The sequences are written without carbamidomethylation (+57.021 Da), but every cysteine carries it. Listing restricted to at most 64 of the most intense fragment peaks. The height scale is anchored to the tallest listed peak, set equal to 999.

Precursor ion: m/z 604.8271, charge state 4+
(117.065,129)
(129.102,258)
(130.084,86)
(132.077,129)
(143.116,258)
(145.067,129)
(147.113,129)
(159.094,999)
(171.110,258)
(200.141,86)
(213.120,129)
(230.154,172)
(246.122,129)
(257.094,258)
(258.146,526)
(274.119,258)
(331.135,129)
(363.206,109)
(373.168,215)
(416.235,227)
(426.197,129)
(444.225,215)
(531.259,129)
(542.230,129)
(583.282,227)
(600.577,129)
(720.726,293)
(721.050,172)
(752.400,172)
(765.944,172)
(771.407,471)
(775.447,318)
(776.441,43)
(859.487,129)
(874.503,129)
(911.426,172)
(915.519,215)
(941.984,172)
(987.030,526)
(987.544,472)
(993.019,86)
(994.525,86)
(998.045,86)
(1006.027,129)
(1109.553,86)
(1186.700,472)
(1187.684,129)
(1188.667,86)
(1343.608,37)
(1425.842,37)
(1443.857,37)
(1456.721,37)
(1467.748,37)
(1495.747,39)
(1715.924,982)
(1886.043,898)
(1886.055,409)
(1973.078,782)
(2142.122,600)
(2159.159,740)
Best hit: SGIWSGIDASQKPSKVWTDILK - 0.90
PTMs: none
Calculated mass: 2415.2798 Da
Precursor mass error: -0.2 ppm
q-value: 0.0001
Neutral mass: 2415.279 Da
Order not fixed by the main ion series: S1-I3, G6-I7, D8-K12, P13-K15, W17-L21
Interpreted peaks:
mz,ion
159.094,immonium W
1715.924,y15
1886.043,y17
1973.078,y18
2159.159,y19
2142.122,y19-NH3
258.146,b3
987.030,y18 2+
1186.700,y10
775.447,y6
129.102,y1-H2O
274.119,internal-WS
444.225,b4
230.154,a3
117.065,a2
147.113,y1
531.259,b5
600.577,precursor-NH3 4+
874.503,y7
130.084,y1-NH3

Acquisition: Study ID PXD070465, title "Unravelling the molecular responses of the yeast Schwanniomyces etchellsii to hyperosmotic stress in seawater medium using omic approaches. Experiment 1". Schwanniomyces etchellsii was grown in freshwater-based (YPD) or seawater-based (SW-YPD) medium and sampled at different growth stages. Proteomes were compared to find molecular features behind its halotolerance. Experimental condition: organism: Schwanniomyces etchellsii; strain: CECT 11406; material: yeast cells. Proteolysis: trypsin. Spectrometer: TripleTOF 6600+.